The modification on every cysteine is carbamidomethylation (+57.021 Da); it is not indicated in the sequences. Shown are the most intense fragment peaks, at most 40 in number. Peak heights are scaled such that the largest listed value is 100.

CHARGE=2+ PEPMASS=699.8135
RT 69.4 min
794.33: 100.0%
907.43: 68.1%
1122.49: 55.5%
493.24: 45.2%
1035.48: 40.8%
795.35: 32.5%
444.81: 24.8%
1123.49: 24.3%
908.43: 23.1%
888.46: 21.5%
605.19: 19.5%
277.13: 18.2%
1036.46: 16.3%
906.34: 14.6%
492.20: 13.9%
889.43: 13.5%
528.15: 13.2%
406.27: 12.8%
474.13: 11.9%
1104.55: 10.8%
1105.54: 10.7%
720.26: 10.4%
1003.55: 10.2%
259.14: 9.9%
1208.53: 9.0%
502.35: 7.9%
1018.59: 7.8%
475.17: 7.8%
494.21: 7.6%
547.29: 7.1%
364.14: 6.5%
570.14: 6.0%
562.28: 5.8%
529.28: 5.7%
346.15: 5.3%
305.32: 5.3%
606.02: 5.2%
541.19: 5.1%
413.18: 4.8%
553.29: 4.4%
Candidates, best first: {"M[Oxidation]ESQIDWSTSAK": "confident, 99%"}
PTMs: oxidation on M1 | Calculated mass: 1397.6133 Da | Precursor mass error: -0.6 ppm | Explained intensity: 81% | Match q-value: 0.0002 | Source protein: Methionyl-tRNA formyltransferase (fmt, Q6MJL7) | Protein's organism: Bdellovibrio bacteriovorus
Fragment ions:
  305.32 y3
  406.27 y4
  493.24 y5
  794.33 y7
  907.43 y8
  1035.48 y9
  1122.49 y10
  277.13 b2
  364.14 b3
  492.20 b4
  605.19 b5
  720.26 b6
  906.34 b7
  1018.59 y9-NH3
  1104.55 y10-H2O
  259.14 b2-H2O
  346.15 b3-H2O
  474.13 b4-H2O
  888.46 b7-H2O
  494.21 y5 iso1
  606.02 b5 iso1
  795.35 y7 iso1
  908.43 y8 iso1
  1036.46 y9 iso1
  1123.49 y10 iso1

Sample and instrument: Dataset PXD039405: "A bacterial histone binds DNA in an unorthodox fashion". Conditions of this sample: organism: Bdellovibrio bacteriovorus; material: cells; extract: sucrose gradient top fraction (soluble cytosolic proteins); method: LTQ Orbitrap Velos, CID, 120 min stepped gradient. Enzyme: trypsin. Precursor fragmentation: CID. Fragment masses are of low resolution, good to about 0.5 m/z.